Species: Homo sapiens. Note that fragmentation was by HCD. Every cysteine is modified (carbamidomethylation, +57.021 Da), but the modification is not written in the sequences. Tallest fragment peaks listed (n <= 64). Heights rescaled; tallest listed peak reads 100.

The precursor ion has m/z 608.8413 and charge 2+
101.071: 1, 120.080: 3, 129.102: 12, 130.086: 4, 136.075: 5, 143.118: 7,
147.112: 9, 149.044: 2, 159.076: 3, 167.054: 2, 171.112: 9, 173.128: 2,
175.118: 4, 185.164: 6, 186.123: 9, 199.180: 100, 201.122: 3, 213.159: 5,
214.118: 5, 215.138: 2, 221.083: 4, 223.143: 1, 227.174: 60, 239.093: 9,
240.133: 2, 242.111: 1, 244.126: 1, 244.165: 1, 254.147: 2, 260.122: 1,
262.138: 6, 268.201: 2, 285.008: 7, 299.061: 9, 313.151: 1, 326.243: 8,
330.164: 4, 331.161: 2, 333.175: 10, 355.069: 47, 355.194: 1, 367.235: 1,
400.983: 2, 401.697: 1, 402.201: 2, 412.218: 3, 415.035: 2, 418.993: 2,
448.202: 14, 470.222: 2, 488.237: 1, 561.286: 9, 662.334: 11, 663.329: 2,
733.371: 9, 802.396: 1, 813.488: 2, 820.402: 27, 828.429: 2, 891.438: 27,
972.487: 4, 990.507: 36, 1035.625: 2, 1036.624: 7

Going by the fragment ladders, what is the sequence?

A precursor at m/z 608.8413 with charge 2+ means a neutral mass of 1215.668 Da.

y ladder, starting at 19.018 for water plus a proton, read from the C-terminus:
y1 147.112: +128.094 = K
y2 262.138: +115.026 = D
y3 333.175: +71.037 = A
y4 448.202: +115.027 = D
y5 561.286: +113.084 = L/I
y6 662.334: +101.048 = T
y7 733.371: +71.037 = A
y8 820.402: +87.031 = S
y9 891.438: +71.036 = A
y10 990.507: +99.069 = V
Subtracting the last y ion from MH+: 226.17 = possibly L/I + L/I

b series, read from the N-terminus, starting from a proton (1.007):
b2 227.174: +226.167 = possibly L/I + L/I
b3 326.243: +99.069 = V

From these steps alone: [226.167]VASATLDADK. Read L as L or I.

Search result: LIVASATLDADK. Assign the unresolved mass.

- LI: calculated 226.168, observed 226.167
Total: 1215.671 Da calculated, 1215.668 Da from the precursor.

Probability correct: 99%
Ion assignments: 147.11 -> y1, 262.14 -> y2, 333.18 -> y3, 448.20 -> y4, 561.29 -> y5, 662.33 -> y6, 733.37 -> y7, 820.40 -> y8, 891.44 -> y9, 990.51 -> y10, 227.17 -> b2, 326.24 -> b3, 129.10 -> y1-H2O, 130.09 -> y1-NH3, 244.13 -> y2-H2O, 802.40 -> y8-H2O, 401.70 -> y8-H2O^2, 199.18 -> a2, 143.12 -> internal-VA-CO, 159.08 -> internal-AS, 171.11 -> internal-VA, 185.16 -> internal-IV-CO, 213.16 -> internal-IV, 215.14 -> internal-TL, 242.11 -> internal-SAT-H2O, 260.12 -> internal-SAT, 330.16 -> internal-TLD, 331.16 -> internal-ASAT